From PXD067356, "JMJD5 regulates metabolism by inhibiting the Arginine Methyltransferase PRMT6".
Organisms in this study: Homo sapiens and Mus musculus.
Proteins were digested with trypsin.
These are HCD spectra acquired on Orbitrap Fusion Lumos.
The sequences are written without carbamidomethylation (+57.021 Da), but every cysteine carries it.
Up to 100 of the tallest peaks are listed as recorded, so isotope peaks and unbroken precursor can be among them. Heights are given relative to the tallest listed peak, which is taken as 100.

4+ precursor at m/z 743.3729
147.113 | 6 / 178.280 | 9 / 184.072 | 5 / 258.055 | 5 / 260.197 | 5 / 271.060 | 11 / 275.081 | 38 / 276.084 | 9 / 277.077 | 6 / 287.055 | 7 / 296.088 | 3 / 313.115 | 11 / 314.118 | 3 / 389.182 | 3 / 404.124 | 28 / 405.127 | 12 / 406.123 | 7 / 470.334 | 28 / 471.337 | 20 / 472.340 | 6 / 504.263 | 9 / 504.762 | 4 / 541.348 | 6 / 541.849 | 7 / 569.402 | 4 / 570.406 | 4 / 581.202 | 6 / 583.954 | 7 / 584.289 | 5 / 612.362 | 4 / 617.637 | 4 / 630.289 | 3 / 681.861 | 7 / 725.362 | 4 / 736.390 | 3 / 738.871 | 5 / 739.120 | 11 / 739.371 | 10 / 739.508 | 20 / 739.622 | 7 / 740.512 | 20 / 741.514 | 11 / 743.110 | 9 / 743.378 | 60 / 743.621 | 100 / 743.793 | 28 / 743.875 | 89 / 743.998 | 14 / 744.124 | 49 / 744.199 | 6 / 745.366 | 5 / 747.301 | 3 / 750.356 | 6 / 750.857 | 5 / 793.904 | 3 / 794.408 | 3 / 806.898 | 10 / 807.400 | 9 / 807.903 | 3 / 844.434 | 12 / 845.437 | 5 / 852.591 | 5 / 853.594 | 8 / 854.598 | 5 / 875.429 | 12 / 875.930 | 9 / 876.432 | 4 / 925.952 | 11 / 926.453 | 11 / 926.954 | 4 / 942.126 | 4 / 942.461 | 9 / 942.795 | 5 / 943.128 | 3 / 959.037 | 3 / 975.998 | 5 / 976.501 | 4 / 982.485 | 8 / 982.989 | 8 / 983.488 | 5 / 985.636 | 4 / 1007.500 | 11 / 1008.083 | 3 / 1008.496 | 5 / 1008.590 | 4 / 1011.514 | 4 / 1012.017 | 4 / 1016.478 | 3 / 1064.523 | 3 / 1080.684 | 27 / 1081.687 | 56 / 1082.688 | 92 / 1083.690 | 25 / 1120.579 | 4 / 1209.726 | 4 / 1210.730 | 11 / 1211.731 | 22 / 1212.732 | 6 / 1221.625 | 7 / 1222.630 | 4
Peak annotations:
- y1 +K, 147.113
- y8++, 504.263
- y12++, 750.356
- y13++ +L, 806.898
- y15++ +TH, 925.952
- y15+++, 617.637
- b6, 745.366
- b7 +V, 844.434
- b8 +Y, 1007.500
- b9 +L, 1120.579
- b10 +T, 1221.625
- b12++ +HL, 736.390
- b13++ +D, 793.904
- b14++ +Y, 875.429
- b14+++, 583.954
- b16++ +VD, 982.485
- b23+++, 942.126
- parent-H2O++++, 738.871
- parent-NH3++++, 739.120
- y8++ iso1, 504.762
- b14+++ iso1, 584.289
- parent-NH3++++ iso1, 739.371
- parent-NH3++++ iso2, 739.622
- y12++ iso1, 750.857
- b13++ iso1, 794.408
- y13++ iso1, 807.400
- y13++ iso2, 807.903
- b7 iso1, 845.437
- b14++ iso1, 875.930
- b14++ iso2, 876.432
- y15++ iso1, 926.453
- y15++ iso2, 926.954
- b23+++ iso1, 942.461
- b23+++ iso2, 942.795
- b23+++ iso3, 943.128
- b16++ iso1, 982.989
- b16++ iso2, 983.488
- b8 iso1, 1008.496
- b10 iso1, 1222.630
Hits:
* NMRETLVYLTHLDYVDTERIMTEK (very high)
PTMs: none
Elemental formula: C129H208N34O42S2
Matched intensity: 21%
From protein: Exportin-1 (XPO1, O14980)
Organism: Homo sapiens
Residues whose order the peaks leave open: N1-L6, V15-D16, T17-E23
Likely interfering peptide: NCEPMIGLVPILK, charge 2, m/z 742.40; its peaks: y2 260.197, b2 275.081, b3 404.124, y4 470.334, y5 569.402, y7 739.508, y8 852.591, y10 1080.684, y11 1209.726